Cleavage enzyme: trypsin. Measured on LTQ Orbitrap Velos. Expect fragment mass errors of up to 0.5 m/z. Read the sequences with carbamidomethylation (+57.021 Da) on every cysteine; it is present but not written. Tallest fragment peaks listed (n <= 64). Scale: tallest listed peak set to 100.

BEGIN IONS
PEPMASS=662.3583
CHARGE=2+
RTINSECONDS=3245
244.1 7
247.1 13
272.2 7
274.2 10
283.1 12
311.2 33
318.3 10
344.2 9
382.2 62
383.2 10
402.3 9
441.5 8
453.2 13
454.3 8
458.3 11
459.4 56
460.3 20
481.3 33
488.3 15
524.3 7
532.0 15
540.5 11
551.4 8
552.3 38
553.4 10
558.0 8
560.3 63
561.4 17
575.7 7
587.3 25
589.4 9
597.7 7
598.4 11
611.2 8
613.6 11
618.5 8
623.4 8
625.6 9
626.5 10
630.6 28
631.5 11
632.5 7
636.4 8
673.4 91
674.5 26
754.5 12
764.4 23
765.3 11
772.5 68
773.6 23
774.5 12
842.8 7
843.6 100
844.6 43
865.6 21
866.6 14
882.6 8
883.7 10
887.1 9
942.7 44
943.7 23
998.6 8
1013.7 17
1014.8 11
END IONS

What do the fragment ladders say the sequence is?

The uncharged mass of the precursor at m/z 662.3583 (2+) is 1322.702 Da.

The y-ion series, read from the C-terminus, with a start of 19.018 (water plus a proton):
y2 274.2: +255.2 = possibly R + V
y3 402.3: +128.1 = K/Q
y4 459.4: +57.1 = G
y5 560.3: +100.9 = T
y6 673.4: +113.1 = L/I
y7 772.5: +99.1 = V
y8 843.6: +71.1 = A
y9 942.7: +99.1 = V
y10 1013.7: +71.0 = A
From the end of the y ladder to the whole peptide (MH+): 310.0 = possibly F + Y, or M(+15.99) + Y

b series | from N-terminus | start H+ (1.007):
b2 311.2: +310.2 = possibly F + Y, or M(+15.99) + Y
b3 382.2: +71.0 = A
b4 481.3: +99.1 = V
b5 552.3: +71.0 = A
b7 764.4: +212.1 = possibly D + P, or L/I + V
b8 865.6: +101.2 = T

Partial sequence: [310.2 Da]AVAVLTG(K/Q)[255.2 Da]. I and L are not distinguished.

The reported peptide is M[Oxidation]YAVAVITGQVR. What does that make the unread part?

310.2: M[Oxidation]Y, 310.099 by calculation
255.2: VR, 255.170 by calculation
Calculated mass 1322.702 Da; observed 1322.702 Da.

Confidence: confident
Assigned peaks: y2 274.2; a2 283.1; b2 311.2; b3 382.2; b3 M+1 383.2; y3 402.3; a4 453.2; y4 459.4; y4 M+1 460.3; b4 481.3; a5 524.3; b5 552.3; b5 M+1 553.4; y5 560.3; y5 M+1 561.4; a6 623.4; y6 673.4; y6 M+1 674.5; y7-H2O 754.5; b7 764.4; b7 M+1 765.3; y7 772.5; y7 M+1 773.6; y8 843.6; y8 M+1 844.6; b8 865.6; b8 M+1 866.6; y9 942.7; y9 M+1 943.7; y10 1013.7; y10 M+1 1014.8